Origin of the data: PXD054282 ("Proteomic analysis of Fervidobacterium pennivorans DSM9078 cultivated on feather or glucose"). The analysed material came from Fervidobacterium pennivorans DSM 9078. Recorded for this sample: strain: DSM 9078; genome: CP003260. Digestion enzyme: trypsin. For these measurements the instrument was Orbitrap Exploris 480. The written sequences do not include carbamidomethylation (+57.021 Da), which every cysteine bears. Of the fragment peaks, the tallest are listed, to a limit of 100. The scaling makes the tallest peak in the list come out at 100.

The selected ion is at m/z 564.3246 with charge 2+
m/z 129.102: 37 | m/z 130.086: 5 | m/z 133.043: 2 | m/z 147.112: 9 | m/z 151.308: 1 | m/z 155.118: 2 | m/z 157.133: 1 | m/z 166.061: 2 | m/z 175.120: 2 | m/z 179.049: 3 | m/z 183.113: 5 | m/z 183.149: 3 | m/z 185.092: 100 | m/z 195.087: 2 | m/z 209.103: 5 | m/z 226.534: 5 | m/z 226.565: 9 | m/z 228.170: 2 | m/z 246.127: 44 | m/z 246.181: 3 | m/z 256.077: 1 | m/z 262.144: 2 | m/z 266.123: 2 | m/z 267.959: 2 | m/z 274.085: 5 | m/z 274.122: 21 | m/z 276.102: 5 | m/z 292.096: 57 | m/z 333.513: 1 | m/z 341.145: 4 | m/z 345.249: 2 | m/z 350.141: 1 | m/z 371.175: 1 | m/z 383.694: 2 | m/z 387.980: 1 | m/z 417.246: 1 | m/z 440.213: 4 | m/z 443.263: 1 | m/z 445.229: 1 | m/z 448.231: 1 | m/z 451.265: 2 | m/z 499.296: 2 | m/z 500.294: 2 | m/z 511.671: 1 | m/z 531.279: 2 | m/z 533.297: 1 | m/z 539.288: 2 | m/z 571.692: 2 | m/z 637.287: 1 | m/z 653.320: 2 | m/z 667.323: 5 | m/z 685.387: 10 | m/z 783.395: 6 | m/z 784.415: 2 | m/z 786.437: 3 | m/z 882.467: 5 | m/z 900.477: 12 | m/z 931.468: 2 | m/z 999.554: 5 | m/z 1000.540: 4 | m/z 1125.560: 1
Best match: KVNTPQDVVK - 0.99
Modified residues: none; Error: +0.0 ppm; Protein's organism: Fervidobacterium pennivorans
Peak annotations:
129.102,y1-H2O
130.086,y1-NH3
147.112,y1
228.170,b2
246.181,y2
262.144,b5-NH3^2
345.249,y3
383.694,b7-NH3^2
443.263,b4
685.387,y6
783.395,b7
786.437,y7
882.467,b8
900.477,y8
999.554,y9